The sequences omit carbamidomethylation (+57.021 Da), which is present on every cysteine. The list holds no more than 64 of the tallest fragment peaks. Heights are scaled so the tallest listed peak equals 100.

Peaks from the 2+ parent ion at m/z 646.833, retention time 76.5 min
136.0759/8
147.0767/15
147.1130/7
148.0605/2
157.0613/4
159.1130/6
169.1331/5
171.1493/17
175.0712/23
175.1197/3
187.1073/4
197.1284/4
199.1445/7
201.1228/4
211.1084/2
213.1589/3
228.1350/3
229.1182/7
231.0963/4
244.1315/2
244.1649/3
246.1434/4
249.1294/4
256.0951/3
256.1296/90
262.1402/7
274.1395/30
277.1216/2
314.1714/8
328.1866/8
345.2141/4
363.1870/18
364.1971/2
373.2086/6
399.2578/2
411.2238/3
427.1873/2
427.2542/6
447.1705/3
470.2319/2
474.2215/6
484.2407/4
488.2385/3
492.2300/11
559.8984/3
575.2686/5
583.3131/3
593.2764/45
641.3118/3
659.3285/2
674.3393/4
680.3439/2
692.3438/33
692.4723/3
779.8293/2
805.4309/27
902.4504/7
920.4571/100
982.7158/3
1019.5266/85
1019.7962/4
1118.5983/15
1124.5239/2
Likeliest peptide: SSVVDLVTETDK (confident, 99%)
Formula: C54H93N13O23 | Explained intensity: 89% | Cleavages seen: 10 of 11 | Neutral mass: 1291.651 Da | Residues the ladder does not order: none
Matched peaks: 147.0767 a2, 147.1130 y1, 157.0613 b2-H2O, 159.1130 internal SV-CO, 171.1493 internal VV-CO, 175.0712 b2, 187.1073 internal SV, 199.1445 internal VV, 201.1228 internal VT, 213.1589 internal LV, 229.1182 internal DL, 231.0963 internal TE, 244.1315 y2-H2O, 246.1434 a3, 256.1296 b3-H2O, 262.1402 y2, 274.1395 b3, 314.1714 internal VVD, 328.1866 internal VDL, 345.2141 a4, 363.1870 y3, 373.2086 b4, 427.2542 internal VVDL, 447.1705 internal TETD, 474.2215 y4-H2O, 488.2385 b5, 492.2300 y4, 575.2686 y5-H2O, 583.3131 b6-H2O, 593.2764 y5, 674.3393 y6-H2O, 692.3438 y6, 805.4309 y7, 902.4504 y8-H2O, 920.4571 y8, 1019.5266 y9, 1118.5983 y10

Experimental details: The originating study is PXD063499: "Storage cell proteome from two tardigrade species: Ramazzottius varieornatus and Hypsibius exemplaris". Organisms in this study: Ramazzottius varieornatus and Hypsibius exemplaris. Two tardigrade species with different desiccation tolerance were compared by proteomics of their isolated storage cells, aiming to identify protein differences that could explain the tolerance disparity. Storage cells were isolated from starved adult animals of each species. Conditions of this sample: material: storage cells; treatment: starved 48 h. Proteolytic enzyme: trypsin. For these measurements the instrument was Orbitrap Exploris 480 and fragmentation was done by HCD.